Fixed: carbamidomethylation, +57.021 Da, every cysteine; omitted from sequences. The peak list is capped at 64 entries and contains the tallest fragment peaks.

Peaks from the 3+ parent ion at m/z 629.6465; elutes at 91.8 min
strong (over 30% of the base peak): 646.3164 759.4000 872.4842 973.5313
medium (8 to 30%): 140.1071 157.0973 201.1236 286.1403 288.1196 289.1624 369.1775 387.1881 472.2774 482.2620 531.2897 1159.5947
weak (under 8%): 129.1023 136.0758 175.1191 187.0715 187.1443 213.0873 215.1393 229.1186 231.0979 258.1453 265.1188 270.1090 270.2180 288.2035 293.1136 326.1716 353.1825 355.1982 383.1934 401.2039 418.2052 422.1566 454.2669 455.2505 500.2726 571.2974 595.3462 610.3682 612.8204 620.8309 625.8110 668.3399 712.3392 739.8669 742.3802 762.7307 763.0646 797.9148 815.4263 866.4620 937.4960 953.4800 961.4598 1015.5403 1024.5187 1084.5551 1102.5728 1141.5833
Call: YEELQSLAGK[+56.0262]HGDDLR, 40%
Precursor neutral mass: 1885.918 Da
What each peak is: 136.0758 imm Y, 175.1191 y1, 265.1188 a2, 288.2035 y2, 293.1136 b2, 422.1566 b3, 612.8204 y11^2, 668.3399 y12-17^2, 712.3392 y6, 797.9148 y14^2, 953.4800 y8, 1024.5187 y9

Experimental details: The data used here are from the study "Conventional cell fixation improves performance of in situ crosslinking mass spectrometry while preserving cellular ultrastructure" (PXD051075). Organisms in this study: Escherichia coli and Homo sapiens. Live, formaldehyde-fixed or fixed+permeabilized A549 cells labeled with 1 mM NHS ester for 30 min, Tris-quenched, formaldehyde reversed by boiling, SP3 cleanup, trypsin digest, C18 ZipTip; nanoLC C18 50 cm, Orbitrap Eclipse DDA stepped HCD. Conditions of this sample: strain: A549; material: cells; treatment: no fixation; dose: 1 mM labeling reagent; time: 30 min labeling; medium: Ham's F-12K with 10% FBS. For digestion, trypsin was used. The spectra come from Orbitrap Eclipse, and fragmentation was by HCD.